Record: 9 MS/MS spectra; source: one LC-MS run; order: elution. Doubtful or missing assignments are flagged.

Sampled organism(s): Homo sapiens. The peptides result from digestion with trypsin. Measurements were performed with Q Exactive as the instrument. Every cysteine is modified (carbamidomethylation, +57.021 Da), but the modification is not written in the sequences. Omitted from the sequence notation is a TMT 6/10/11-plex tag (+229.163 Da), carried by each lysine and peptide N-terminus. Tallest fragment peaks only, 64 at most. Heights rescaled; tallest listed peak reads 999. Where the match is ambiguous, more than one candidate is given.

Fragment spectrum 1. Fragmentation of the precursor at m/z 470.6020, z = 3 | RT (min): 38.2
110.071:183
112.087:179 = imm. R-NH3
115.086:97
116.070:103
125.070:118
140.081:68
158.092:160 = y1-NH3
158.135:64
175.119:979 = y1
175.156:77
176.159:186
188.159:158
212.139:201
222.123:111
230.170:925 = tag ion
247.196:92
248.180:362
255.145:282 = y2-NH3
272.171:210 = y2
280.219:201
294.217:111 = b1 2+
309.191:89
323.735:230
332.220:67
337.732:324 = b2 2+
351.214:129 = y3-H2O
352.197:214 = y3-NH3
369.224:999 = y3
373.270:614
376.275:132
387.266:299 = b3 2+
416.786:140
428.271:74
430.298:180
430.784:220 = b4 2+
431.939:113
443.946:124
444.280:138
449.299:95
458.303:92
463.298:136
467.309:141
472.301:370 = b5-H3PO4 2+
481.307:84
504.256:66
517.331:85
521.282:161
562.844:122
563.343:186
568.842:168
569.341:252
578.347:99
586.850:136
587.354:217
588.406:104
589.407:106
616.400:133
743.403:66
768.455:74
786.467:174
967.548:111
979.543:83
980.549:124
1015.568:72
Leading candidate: KSVST[Phospho]PPR
Confidence: 0.90
Competing matches: VKSST[Phospho]PPR (0.05)
The evidence is split between these peptides.
Formula: C53[13C]8H107N14[15N]2O19P | Protein: Exonuclease 1 (EXO1, Q9UQ84) | Organism: Homo sapiens | Order taken from the database: none

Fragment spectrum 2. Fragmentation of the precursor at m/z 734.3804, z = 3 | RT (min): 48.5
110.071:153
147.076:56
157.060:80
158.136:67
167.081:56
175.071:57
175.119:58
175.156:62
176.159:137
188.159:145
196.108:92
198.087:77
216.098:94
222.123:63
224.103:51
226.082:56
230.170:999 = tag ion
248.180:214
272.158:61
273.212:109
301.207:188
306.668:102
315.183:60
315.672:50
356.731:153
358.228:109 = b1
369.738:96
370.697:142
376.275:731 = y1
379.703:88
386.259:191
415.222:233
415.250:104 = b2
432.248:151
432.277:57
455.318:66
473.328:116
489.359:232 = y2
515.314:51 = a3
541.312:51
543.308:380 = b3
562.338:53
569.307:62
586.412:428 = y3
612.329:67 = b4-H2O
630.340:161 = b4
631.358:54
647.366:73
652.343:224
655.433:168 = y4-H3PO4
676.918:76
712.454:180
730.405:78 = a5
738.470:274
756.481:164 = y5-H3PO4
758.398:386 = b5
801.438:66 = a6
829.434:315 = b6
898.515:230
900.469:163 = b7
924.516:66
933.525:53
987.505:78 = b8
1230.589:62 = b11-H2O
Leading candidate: QGQSQAASSSSVTS[Phospho]PIK
Confidence: 0.95
Competing matches: none
Formula: C83[13C]8H156N23[15N]2O35P | Protein: Cyclin-T2 (CCNT2, O60583) | Organism: Homo sapiens | Order taken from the database: S9-S14

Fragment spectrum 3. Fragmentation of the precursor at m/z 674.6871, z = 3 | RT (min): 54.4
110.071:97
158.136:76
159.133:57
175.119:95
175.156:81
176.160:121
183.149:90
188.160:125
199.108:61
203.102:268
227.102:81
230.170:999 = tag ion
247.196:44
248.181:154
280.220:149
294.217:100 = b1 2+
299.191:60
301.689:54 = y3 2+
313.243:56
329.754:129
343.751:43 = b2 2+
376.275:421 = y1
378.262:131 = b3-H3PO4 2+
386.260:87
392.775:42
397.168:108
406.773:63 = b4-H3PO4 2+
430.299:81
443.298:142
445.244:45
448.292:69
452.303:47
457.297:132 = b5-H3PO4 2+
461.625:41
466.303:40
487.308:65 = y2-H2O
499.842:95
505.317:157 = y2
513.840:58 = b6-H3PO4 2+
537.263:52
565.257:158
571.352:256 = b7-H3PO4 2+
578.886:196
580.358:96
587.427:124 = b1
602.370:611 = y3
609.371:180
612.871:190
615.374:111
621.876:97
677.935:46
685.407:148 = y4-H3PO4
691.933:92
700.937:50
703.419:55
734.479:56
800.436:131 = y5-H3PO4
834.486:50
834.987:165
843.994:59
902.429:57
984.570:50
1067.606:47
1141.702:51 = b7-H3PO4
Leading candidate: KVS[Phospho]GTLDT[Phospho]PEK
Confidence: 0.98
Competing matches: none
Formula: C74[13C]12H149N16[15N]3O31P2 | Protein: MKI67 FHA domain-interacting nucleolar phosphoprotein (NIFK, Q9BYG3) | Organism: Homo sapiens | Order taken from the database: S3-T8

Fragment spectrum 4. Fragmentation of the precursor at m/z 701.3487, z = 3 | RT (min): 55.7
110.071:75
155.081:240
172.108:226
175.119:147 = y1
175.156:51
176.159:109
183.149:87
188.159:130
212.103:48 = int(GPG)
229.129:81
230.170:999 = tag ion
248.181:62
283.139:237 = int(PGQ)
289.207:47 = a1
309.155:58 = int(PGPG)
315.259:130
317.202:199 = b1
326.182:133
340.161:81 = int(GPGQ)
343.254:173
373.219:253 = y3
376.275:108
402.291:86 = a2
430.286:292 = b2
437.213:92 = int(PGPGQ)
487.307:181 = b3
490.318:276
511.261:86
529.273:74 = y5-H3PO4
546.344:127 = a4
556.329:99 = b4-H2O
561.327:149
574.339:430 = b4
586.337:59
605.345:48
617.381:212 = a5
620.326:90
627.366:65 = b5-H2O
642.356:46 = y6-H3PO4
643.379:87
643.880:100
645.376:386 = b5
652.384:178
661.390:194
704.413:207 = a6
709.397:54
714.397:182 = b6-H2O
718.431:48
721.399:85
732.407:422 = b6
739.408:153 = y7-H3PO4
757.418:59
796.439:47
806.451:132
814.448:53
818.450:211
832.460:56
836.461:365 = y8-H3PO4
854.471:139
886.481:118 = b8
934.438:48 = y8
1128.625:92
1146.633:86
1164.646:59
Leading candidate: SLGSASPGPGQPPLSS[Phospho]PTR
Confidence: 0.75
Competing matches: SLGSASPGPGQPPLS[Phospho]SPTR (0.15)
The peaks do not settle the modification site.
Protein: Palmitoyltransferase ZDHHC5 (ZDHHC5, Q9C0B5) | Organism: Homo sapiens

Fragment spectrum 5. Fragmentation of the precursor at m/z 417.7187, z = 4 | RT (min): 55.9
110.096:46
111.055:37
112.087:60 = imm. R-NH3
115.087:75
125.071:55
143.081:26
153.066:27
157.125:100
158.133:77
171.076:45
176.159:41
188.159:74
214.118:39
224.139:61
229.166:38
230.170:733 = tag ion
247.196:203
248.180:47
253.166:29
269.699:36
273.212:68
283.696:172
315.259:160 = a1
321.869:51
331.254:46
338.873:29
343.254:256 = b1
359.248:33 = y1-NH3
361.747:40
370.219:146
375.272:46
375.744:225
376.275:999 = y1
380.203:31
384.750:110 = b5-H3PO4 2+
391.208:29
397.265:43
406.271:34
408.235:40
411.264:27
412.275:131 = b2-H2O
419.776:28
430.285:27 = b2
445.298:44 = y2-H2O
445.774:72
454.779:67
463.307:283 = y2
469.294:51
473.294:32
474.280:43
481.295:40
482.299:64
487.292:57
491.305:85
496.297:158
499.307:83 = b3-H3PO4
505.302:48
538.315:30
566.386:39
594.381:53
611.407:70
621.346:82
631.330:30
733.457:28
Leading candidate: LSS[Phospho]LRAS[Phospho]TSK
Confidence: 0.40
Competing matches: LSS[Phospho]LRAST[Phospho]SK (0.25); LS[Phospho]SLRAS[Phospho]TSK (0.15); LS[Phospho]SLRAST[Phospho]SK (0.10)
The peaks do not settle the modification site.
Protein: Small ribosomal subunit protein eS6 (RPS6, P62753) | Organism: Homo sapiens

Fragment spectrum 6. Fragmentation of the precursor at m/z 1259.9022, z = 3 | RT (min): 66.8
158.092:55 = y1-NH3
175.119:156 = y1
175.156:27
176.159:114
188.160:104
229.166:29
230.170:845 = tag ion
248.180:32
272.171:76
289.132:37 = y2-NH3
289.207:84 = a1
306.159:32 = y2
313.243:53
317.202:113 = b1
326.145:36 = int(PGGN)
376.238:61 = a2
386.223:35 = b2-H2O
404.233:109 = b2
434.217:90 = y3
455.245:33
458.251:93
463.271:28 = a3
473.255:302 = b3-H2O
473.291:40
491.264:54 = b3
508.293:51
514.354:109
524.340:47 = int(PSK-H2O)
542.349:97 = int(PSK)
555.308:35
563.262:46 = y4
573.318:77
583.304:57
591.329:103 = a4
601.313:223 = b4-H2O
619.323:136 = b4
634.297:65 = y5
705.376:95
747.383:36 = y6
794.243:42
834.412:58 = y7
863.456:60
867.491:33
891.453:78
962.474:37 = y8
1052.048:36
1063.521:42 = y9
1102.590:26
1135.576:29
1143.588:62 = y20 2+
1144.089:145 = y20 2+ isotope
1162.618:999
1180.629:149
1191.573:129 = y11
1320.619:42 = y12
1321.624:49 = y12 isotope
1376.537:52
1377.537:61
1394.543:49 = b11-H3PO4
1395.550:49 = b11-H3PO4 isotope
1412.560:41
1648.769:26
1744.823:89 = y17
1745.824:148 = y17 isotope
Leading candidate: SSSQPS[Phospho]SCCSDPSKPGGNVEGATQSLAEQMR
Confidence: 0.35
Competing matches: SSSQPSS[Phospho]CCSDPSKPGGNVEGATQSLAEQMR (0.25); SSSQPSSCCS[Phospho]DPSKPGGNVEGATQSLAEQMR (0.20); SSSQPSSCCSDPS[Phospho]KPGGNVEGATQSLAEQMR (0.15)
The peaks do not settle the modification site.
Protein: Sequestosome-1 (SQSTM1, Q13501) | Organism: Homo sapiens

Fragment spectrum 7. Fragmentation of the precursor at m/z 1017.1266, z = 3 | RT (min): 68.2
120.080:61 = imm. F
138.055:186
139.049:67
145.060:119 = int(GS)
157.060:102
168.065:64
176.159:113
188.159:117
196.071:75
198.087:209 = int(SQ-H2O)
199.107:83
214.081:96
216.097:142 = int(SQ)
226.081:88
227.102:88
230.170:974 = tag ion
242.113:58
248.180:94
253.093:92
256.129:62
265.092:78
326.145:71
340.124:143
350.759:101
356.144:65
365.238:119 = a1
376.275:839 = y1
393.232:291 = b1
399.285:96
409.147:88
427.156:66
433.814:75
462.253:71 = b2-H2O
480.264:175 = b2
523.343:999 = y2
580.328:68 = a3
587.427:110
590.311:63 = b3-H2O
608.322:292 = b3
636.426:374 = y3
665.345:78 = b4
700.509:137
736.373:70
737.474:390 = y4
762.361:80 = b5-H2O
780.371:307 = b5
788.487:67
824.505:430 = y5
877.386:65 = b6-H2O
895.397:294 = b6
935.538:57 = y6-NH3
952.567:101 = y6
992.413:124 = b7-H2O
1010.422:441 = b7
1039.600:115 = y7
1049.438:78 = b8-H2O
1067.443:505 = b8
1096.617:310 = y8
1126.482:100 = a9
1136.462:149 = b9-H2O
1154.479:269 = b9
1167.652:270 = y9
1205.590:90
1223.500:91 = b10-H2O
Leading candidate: YSQGDDDGSSSS[Phospho]GGSSVAGSQSTLFK
Confidence: 0.20
Competing matches: YSQGDDDGSSS[Phospho]SGGSSVAGSQSTLFK (0.20); YSQGDDDGSS[Phospho]SSGGSSVAGSQSTLFK (0.20); YSQGDDDGSSSSGGS[Phospho]SVAGSQSTLFK (0.15); something else (0.25)
The peaks do not settle the modification site.

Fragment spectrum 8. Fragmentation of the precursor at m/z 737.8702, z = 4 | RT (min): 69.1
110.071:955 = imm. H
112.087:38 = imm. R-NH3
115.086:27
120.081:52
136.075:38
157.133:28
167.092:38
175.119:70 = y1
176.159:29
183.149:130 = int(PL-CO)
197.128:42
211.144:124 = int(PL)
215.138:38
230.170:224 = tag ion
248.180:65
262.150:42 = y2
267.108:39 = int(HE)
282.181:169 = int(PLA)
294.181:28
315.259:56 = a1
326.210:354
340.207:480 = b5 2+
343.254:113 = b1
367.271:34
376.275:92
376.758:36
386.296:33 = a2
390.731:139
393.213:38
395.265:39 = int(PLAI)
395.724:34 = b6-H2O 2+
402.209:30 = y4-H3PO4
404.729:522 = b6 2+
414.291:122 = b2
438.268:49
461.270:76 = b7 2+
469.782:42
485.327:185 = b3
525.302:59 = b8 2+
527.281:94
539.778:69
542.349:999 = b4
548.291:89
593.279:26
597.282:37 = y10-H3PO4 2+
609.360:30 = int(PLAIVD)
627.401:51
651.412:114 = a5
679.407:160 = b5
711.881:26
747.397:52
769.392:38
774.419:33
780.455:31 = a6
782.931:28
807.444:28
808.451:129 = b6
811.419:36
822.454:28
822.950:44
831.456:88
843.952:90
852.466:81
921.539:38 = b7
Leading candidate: LAAGHELQPLAIVDQRPSS[Phospho]RAS[Phospho]SR
Confidence: 0.40
Competing matches: LAAGHELQPLAIVDQRPS[Phospho]SRAS[Phospho]SR (0.35); LAAGHELQPLAIVDQRPS[Phospho]S[Phospho]RASSR (0.10)
The peaks do not settle the modification site.
Protein: Gap junction alpha-1 protein (GJA1, P17302) | Organism: Homo sapiens

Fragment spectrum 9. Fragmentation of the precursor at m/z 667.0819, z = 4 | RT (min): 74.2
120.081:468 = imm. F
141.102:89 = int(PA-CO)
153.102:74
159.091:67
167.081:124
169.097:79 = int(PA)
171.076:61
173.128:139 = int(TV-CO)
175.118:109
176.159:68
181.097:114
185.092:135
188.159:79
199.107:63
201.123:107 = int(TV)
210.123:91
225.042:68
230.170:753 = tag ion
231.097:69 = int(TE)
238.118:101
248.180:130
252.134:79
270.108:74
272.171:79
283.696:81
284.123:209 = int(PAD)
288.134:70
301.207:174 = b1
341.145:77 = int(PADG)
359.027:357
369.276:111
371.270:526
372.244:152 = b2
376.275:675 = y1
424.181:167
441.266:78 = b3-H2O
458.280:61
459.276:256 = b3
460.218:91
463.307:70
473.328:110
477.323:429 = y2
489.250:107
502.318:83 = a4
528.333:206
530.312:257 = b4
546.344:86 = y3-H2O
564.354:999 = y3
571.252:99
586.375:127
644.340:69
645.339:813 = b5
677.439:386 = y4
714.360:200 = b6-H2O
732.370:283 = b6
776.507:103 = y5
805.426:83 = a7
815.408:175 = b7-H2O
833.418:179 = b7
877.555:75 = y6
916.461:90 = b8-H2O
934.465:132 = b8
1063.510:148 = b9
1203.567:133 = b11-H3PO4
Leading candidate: AASADSTTEGT[Phospho]PADGFTVLSTK
Confidence: 0.98
Competing matches: none
Formula: C105[13C]8H184N25[15N]2O44P | Protein: Core histone macro-H2A.1 (MACROH2A1, O75367) | Organism: Homo sapiens | Order taken from the database: G10-F16